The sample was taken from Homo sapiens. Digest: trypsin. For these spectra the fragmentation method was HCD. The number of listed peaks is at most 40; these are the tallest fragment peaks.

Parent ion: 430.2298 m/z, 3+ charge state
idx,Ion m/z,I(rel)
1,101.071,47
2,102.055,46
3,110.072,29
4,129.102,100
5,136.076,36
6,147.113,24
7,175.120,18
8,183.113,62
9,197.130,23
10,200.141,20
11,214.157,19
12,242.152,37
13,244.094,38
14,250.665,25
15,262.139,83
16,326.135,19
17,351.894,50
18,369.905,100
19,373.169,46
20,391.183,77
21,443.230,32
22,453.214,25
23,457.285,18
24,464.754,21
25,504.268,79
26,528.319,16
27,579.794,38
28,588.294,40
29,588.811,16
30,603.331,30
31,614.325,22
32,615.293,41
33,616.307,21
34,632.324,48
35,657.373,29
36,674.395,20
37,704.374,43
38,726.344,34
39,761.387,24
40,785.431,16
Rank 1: IKQSAEQLEDK - 0.99
Modified residues: none
Chemical formula: C54H93N15O21
Precursor mass error: +0.4 ppm
Cleavages seen: 8 of 10
Precursor neutral mass: 1287.668 Da
Residues whose order the peaks leave open: K2-S4
Interpreted peaks: 129.102 = y1-H2O+, 262.139 = y2+, 504.268 = y4+, 391.183 = y3+, 632.324 = y5+, 101.071 = Imm-Q, 102.055 = Imm-E, 373.169 = y3-H2O+, 615.293 = y5-NH3+, 588.294 = y10++, 579.794 = y10-NH3++, 147.113 = y1+, 614.325 = y5-H2O+, 457.285 = b4+, 785.431 = b7+, 528.319 = b5+